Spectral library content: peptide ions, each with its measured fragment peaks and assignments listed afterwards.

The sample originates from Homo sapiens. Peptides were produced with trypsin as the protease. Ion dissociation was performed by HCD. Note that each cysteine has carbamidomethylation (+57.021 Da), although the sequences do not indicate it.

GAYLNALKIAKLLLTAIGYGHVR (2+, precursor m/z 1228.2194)
110.071 <1417> imm H
119.048 <1015>
120.080 <2341>
129.101 <1405>
130.085 <1088>
136.075 <10000> imm Y
141.101 <1564>
147.112 <951>
151.409 <885>
155.081 <1724>
169.096 <1730>
173.127 <1160>
175.118 <1769> y1
197.127 <1199>
200.101 <1608>
213.085 <1613>
214.116 <1345>
217.133 <1971>
226.117 <5398>
240.132 <1887>
243.143 <1366>
245.127 <1346>
249.157 <1317>
263.136 <1355>
271.138 <1446>
292.129 <1450> b3
297.155 <4867>
299.169 <1273> int. LNA
311.169 <1387>
314.178 <1121>
342.177 <4168>
344.124 <1274>
360.190 <1323>
368.191 <4840>
382.208 <1347>
413.213 <4311>
426.139 <1839>
466.238 <1708>
484.245 <1713>
528.248 <1604>
545.265 <1569>
573.267 <2230> b6-NH3
631.334 <1870> y5
658.355 <4047>
667.338 <1492>
686.351 <1930> b7-NH3
688.348 <4842> y6
801.431 <2363> y7
873.475 <1765>
926.534 <1842> b9-H2O
944.548 <5771> b9
973.510 <4779> y9
1037.106 <1372>
1086.587 <5141> y10
1199.689 <8177> y11
1219.710 <1718> precursor-NH3++
1312.766 <4726> y12
1313.766 <5984> y12 isotope
1440.852 <1987> y13
1441.864 <5155>
1511.901 <7090> y14
1512.907 <9156> y14 isotope
1624.990 <6746> y15
1753.082 <1934> y16
ID confidence: very strong